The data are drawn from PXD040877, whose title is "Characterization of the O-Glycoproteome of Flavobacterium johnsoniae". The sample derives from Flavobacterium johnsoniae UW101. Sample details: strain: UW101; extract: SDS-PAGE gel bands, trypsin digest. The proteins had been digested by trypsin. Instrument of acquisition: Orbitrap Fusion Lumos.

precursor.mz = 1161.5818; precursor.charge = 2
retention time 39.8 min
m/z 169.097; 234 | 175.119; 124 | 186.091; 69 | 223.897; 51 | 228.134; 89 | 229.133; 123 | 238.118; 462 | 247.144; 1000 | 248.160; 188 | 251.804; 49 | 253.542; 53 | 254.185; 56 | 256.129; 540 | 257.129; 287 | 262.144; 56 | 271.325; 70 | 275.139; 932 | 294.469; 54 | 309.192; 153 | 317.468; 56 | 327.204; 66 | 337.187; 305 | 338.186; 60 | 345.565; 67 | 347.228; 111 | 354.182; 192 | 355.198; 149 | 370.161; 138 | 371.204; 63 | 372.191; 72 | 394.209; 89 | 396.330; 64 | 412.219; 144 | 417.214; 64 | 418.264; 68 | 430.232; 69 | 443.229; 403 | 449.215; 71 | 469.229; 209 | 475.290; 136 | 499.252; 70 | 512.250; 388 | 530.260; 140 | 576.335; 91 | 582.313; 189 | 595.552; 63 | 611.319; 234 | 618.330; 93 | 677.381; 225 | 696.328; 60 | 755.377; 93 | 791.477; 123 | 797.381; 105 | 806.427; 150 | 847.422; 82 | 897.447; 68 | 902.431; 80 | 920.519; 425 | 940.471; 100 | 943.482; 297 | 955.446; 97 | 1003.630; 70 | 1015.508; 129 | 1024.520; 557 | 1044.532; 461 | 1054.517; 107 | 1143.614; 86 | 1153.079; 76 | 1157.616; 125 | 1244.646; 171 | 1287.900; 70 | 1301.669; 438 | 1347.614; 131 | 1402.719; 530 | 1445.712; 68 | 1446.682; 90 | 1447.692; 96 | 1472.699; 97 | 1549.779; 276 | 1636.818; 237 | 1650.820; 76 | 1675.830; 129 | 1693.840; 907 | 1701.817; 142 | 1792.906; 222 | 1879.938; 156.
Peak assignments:
y2: 248.160
y3: 347.228
y4: 418.264
y5: 475.290
y6: 576.335
y7: 677.381
y8: 806.427
y9: 943.482
y10: 1044.532
y11: 1157.616
y12: 1244.646
y13: 1301.669
y14: 1402.719
y15: 1549.779
y16: 1636.818
y17: 1693.840
y17++: 847.422
y18: 1792.906
y19: 1879.938
y19++: 940.471
y21++: 1024.520
b2: 275.139
b3: 372.191
b4: 443.229
b5: 530.260
y17-H2O: 1675.830
y21-H2O++: 1015.508
b2-H2O: 257.129
b3-H2O: 354.182
b5-H2O: 512.250
b6-H2O: 611.319
b8-H2O: 755.377
a2: 247.144
precursor-NH3++: 1153.079
internal PA: 169.097
internal GAV: 228.134
internal PAS-H2O: 238.118
internal PAS: 256.129
internal PASV: 355.198
internal PASVG: 412.219
internal PASVGS: 499.252
Peptide candidates:
* (+26)-FTPASVGSFTGSITHETTGAVTK (high)
PTMs: an acetaldehyde adduct on the N-terminus | Explained intensity: 71% | Bond coverage: 20 of 22 | Protein match: Endonuclease/exonuclease/phosphatase (Fjoh_0074, A5FNW0) | Taxon: Flavobacterium johnsoniae | Observed mass: 2321.149 Da